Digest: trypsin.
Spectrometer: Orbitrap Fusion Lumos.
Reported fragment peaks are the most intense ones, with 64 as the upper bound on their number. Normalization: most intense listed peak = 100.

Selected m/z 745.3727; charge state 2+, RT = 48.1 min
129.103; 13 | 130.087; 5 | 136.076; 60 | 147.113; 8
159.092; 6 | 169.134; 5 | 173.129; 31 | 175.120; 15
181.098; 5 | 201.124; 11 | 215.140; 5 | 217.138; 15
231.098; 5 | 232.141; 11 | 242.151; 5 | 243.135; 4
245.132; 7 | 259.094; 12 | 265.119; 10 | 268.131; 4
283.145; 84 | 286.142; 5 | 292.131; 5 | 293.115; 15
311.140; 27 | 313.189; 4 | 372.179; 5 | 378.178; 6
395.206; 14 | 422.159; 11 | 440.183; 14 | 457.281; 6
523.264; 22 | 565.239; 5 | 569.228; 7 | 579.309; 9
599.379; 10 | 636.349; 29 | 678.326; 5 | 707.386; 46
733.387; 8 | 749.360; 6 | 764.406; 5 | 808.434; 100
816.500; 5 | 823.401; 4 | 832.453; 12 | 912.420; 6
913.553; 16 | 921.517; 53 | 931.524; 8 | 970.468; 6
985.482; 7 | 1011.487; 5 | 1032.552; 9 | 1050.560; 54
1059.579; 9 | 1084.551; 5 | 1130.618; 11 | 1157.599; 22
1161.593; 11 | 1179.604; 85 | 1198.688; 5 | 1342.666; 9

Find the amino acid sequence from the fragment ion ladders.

From precursor m/z 745.3727 and charge 2+, the neutral mass comes to 1488.731 Da.

Take water plus a proton (19.018) as the start and read the y series from the C-terminus:
y1 175.120: +156.102 = R
y2 232.141: +57.021 = G
y3 395.206: +163.065 = Y
y4 523.264: +128.058 = Q
y5 636.349: +113.085 = L/I
y6 707.386: +71.037 = A
y7 808.434: +101.048 = T
y8 921.517: +113.083 = L/I
y9 1050.560: +129.043 = E
y10 1179.604: +129.044 = E
y11 1342.666: +163.062 = Y
Final y -> MH+: 147.07 = F

Starting from a proton (1.007), the b series reads from the N-terminus:
b2 311.140: +310.133 = perhaps F + Y (order unknown)
b3 440.183: +129.043 = E
b4 569.228: +129.045 = E

The spectrum matches FYEELTAIQYGR, whose calculated mass is 1488.725 Da. Telling L from I takes more than these masses.

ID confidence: confident, 99%
Annotation:
Y immonium	136.076
y1	175.120
internal LT	215.140
internal EE-CO	231.098
y2	232.141
internal IQ	242.151
internal EL	243.135
internal EE	259.094
internal YE-CO	265.119
a2	283.145
internal QY	292.131
internal YE	293.115
b2	311.140
internal AIQ	313.189
internal EEL	372.179
y3-NH3	378.178
y3	395.206
internal YEE	422.159
b3	440.183
y4	523.264
b4	569.228
y5	636.349
y6	707.386
y7	808.434
y8	921.517
y9-H2O	1032.552
y9	1050.560
y10-H2O	1161.593
y10	1179.604
y11	1342.666